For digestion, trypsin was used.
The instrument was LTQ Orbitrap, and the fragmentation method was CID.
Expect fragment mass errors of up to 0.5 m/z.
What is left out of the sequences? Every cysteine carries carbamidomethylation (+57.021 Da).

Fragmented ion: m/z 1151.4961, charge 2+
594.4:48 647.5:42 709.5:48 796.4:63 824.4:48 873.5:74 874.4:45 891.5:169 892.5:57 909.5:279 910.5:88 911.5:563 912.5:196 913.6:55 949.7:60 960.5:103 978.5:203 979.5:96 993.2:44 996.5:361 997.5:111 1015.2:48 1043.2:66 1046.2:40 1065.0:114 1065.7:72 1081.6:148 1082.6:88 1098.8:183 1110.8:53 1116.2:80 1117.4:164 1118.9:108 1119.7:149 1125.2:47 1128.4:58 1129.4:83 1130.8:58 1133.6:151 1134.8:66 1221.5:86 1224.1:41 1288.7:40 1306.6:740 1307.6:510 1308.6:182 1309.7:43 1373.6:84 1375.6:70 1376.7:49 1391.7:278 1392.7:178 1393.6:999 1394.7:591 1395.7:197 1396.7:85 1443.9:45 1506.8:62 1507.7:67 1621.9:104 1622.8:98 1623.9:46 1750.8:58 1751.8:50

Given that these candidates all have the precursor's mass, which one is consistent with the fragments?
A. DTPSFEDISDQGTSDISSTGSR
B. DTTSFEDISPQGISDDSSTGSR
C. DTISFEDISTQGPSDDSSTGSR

Candidate B.

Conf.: 99%
What each peak is: 594.4 (y6) | 709.5 (y7) | 796.4 (b7) | 824.4 (y8) | 891.5 (b8-H2O) | 892.5 (b8-H2O M+1) | 909.5 (b8) | 910.5 (b8 M+1) | 911.5 (y9) | 912.5 (y9 M+1) | 949.7 (y18++) | 978.5 (b9-H2O) | 979.5 (b9-H2O M+1) | 993.2 (y19++) | 996.5 (b9) | 997.5 (b9 M+1) | 1065.7 (a10) | 1081.6 (y11) | 1082.6 (y11 M+1) | 1221.5 (b11) | 1288.7 (y13-H2O) | 1306.6 (y13) | 1307.6 (y13 M+1) | 1373.6 (b13-H2O) | 1375.6 (y14-H2O) | 1391.7 (b13) | 1392.7 (b13 M+1) | 1393.6 (y14) | 1394.7 (y14 M+1) | 1506.8 (y15) | 1507.7 (y15 M+1) | 1621.9 (y16) | 1622.8 (y16 M+1) | 1750.8 (y17) | 1751.8 (y17 M+1)